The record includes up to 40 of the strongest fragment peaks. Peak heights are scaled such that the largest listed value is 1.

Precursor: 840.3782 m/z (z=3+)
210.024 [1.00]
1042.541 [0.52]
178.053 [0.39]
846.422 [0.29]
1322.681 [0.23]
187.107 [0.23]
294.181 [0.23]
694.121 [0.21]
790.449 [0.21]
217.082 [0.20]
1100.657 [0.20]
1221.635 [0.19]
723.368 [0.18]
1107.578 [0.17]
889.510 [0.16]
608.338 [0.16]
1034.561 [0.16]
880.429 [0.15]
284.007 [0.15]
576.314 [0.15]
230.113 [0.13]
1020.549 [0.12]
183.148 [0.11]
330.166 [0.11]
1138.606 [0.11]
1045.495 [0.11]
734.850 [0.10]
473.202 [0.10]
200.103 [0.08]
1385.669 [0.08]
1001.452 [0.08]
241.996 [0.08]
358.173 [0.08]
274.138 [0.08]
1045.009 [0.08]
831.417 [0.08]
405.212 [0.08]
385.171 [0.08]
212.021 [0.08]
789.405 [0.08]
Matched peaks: 789.405 -> y7, 846.422 -> y8, 1042.541 -> y10
Call: QSFFHNDPTNC[+57.0215]EPVGGNILGC[+57.0215]R, 0.60
Neutral mass: 2518.113 Da

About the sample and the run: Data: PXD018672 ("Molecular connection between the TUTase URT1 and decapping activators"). The origin of the sample is Arabidopsis thaliana. Protease for the digest: trypsin.